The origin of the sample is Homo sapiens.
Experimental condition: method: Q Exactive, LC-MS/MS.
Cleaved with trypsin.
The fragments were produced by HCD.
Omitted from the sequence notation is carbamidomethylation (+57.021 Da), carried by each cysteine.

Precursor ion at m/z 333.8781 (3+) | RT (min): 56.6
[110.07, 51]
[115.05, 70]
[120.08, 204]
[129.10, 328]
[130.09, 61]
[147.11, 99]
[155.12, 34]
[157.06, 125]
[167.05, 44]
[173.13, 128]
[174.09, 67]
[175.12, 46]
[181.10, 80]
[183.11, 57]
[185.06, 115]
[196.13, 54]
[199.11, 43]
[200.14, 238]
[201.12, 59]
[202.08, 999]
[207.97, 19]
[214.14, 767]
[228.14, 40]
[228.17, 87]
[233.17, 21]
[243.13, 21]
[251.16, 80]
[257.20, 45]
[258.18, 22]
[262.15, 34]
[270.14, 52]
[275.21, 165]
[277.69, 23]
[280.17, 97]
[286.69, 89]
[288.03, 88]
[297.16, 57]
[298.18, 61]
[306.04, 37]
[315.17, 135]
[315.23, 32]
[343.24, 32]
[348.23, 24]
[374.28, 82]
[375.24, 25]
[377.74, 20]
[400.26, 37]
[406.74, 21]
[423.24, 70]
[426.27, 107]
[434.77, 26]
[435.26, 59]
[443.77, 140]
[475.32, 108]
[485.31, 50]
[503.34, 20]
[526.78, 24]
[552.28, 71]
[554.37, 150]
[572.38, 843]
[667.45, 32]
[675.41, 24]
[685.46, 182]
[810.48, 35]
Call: ISNLPTVKK
Posterior probability: 0.99
Also possible: none found
Explained intensity: 46%; Cleavages seen: 8 of 8; Neutral mass: 998.612 Da; Stretches of unproven order: none
Peak annotations:
- y1-H2O+, 129.10
- y1-NH3+, 130.09
- y1+, 147.11
- a2+, 173.13
- b2-H2O+, 183.11
- b2+, 201.12
- y2-H2O+, 257.20
- y2-NH3+, 258.18
- y2+, 275.21
- y5-H2O++, 277.69
- int PTV-H2O, 280.17
- y5++, 286.69
- b3-H2O+, 297.16
- int PTV, 298.18
- b3+, 315.17
- y6++, 343.24
- y3+, 374.28
- y7++, 400.26
- int PTVK, 426.27
- y8-H2O++, 434.77
- y8-NH3++, 435.26
- y8++, 443.77
- y4+, 475.32
- y5-H2O+, 554.37
- y5+, 572.38
- y6-H2O+, 667.45
- y6+, 685.46